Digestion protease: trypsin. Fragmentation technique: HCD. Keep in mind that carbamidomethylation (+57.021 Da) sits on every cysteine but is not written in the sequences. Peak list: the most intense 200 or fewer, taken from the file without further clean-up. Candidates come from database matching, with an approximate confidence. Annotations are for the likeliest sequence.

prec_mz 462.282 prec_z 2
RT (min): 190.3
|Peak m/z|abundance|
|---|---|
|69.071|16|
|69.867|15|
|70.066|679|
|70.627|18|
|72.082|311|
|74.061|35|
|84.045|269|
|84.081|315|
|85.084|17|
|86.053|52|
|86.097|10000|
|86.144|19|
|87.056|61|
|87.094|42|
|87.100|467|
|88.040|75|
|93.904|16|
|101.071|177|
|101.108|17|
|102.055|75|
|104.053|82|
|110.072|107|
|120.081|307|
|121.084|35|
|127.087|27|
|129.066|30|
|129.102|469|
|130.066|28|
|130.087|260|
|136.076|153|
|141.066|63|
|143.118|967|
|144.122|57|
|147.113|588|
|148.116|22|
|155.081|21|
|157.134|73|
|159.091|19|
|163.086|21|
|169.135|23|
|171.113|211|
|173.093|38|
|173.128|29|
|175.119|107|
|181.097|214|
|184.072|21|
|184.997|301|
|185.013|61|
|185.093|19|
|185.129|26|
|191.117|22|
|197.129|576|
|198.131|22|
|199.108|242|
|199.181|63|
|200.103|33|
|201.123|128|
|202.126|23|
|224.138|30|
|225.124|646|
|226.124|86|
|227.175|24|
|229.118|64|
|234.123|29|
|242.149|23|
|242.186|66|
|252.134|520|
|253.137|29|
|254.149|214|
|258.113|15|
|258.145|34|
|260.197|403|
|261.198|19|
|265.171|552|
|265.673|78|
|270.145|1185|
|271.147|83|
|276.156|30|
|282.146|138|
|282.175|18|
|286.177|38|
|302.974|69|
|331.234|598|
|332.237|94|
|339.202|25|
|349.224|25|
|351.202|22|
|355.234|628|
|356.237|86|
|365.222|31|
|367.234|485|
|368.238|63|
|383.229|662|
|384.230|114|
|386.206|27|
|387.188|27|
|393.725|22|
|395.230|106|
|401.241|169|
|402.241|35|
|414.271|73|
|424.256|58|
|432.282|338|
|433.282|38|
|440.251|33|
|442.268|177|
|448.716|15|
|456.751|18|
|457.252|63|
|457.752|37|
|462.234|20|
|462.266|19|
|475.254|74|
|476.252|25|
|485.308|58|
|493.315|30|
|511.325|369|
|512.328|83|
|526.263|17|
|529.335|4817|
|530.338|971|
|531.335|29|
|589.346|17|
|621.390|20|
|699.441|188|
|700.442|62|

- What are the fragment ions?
  imm P at 70.066, imm T at 74.061, a1 at 84.045, imm K-NH3 at 84.081, imm K-NH3 M+1 at 85.084, imm L/I at 86.097, imm Q at 101.071, imm K at 101.108, y1-H2O at 129.102, y1-NH3 at 130.087, LG-CO internal at 143.118, LG-CO internal M+1 at 144.122, y1 at 147.113, y1 M+1 at 148.116, TA-H2O internal at 155.081, AL-CO internal at 157.134, LG internal at 171.113, TA internal at 173.093, PT-H2O internal at 181.097, AL internal at 185.129, a2 at 197.129, a2 M+1 at 198.131, PT internal at 199.108, b2 at 225.124, y2-H2O at 242.186, PTA-H2O internal at 252.134, PTA-H2O internal M+1 at 253.137, a3 at 254.149, y2 at 260.197, y2 M+1 at 261.198, y5^2+ at 265.171, y5^2+ M+1 at 265.673, PTA internal at 270.145, PTA internal M+1 at 271.147, b3 at 282.146, TAL internal at 286.177, y3 at 331.234, y3 M+1 at 332.237, a4 at 367.234, a4 M+1 at 368.238, LPTA internal at 383.229, LPTA internal M+1 at 384.230, b4 at 395.230, y4-H2O at 414.271, y4 at 432.282, y4 M+1 at 433.282, b5-NH3 at 475.254, y5-H2O at 511.325, y5-H2O M+1 at 512.328, y5 at 529.335, y5 M+1 at 530.338, y7 at 699.441, y7 M+1 at 700.442

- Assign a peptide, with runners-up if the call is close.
  (-17.03)-QLGLPTALK
Chance of being right: 99%

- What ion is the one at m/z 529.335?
  m/z 529.335: y5, the last 5 residues (PTALK), charge 1+.